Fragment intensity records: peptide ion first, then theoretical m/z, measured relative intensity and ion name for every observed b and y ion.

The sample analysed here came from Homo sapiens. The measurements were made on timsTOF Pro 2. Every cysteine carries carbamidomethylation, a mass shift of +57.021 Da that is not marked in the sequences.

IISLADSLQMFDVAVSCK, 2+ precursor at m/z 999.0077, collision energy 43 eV
227.175 600 b2
314.207 929 b3
394.175 550 y3
493.244 373 y4
564.281 461 y5
613.356 600 b6
663.349 632 y6
700.388 538 b7
778.376 563 y7
813.472 525 b8
925.445 999 y8
941.530 443 b9
1056.485 272 y9
1072.571 348 b10
1184.544 303 y10
1219.639 126 b11
1297.628 392 y11
1499.687 177 y13
1504.772 373 b14

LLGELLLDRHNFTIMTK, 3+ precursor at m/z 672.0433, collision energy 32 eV
379.201 135 y3
413.239 242 b4
492.285 171 y4
496.255 256 y8 2+
526.324 159 b5
574.306 330 y9 2+
593.333 242 y5
631.819 157 y10 2+
639.408 287 b6
688.361 375 y11 2+
744.903 505 y12 2+
752.492 121 b7
761.922 218 b13 2+
801.445 294 y13 2+
854.444 145 y7
865.967 299 y14 2+
894.477 999 y15 2+
934.509 195 b16 2+
951.019 391 y16 2+
991.503 83 y8

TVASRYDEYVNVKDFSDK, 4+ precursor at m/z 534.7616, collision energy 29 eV
262.140 405 y2
349.172 417 y3
397.196 474 b7 2+
496.240 420 y4
526.275 112 y9 2+
607.806 509 y10 2+
611.267 571 y5
739.362 999 y6
838.430 359 y7
952.473 343 y8

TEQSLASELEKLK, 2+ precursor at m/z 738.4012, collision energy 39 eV
359.156 999 b3
388.292 491 y3
446.188 341 b4
517.334 479 y4
559.272 653 b5
630.419 427 y5
717.341 468 b7
759.461 433 y6
846.384 370 b8
846.493 525 y7
917.530 381 y8
1030.614 323 y9
1117.646 762 y10
1245.705 393 y11